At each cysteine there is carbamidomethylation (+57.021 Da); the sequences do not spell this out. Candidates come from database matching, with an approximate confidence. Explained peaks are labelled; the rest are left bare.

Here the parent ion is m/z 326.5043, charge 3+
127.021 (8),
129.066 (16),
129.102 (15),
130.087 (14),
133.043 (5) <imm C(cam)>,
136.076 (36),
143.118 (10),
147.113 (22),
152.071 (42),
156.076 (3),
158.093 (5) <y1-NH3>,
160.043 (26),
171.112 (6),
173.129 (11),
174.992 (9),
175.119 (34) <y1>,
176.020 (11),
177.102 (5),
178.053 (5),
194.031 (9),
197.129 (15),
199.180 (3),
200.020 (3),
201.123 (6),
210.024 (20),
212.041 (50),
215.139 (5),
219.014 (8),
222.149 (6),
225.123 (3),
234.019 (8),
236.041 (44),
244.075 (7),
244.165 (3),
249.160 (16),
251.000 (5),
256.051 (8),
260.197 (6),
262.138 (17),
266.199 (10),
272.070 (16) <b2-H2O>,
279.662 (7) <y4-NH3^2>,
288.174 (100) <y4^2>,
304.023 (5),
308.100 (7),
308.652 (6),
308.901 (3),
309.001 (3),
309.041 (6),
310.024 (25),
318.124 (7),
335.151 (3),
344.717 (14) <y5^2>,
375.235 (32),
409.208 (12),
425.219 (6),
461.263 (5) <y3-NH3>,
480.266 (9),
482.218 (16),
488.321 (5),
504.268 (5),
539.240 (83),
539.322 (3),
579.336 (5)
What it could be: {"ECIPFRR": "90%"}
Modifications: only the fixed ones
Molecular formula: C42H68N14O11S
Mass error: -0.2 ppm
Cleavages seen: 3 of 6
Protein: Large ribosomal subunit protein uL22 (rpl17, Q54NG2)
Location: 58-64
Precursor neutral mass: 976.491 Da

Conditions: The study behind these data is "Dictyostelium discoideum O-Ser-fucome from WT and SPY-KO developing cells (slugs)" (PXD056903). organism=Dictyostelium discoideum. Experimental condition: strain: AX3; genotype: wild type; treatment: immunoprecipitation with anti-O-Ser-fucose antibody; extract: anti-FOS immunoprecipitate. Protease used: trypsin. Mass spectrometer Q Exactive Plus, fragmentation HCD.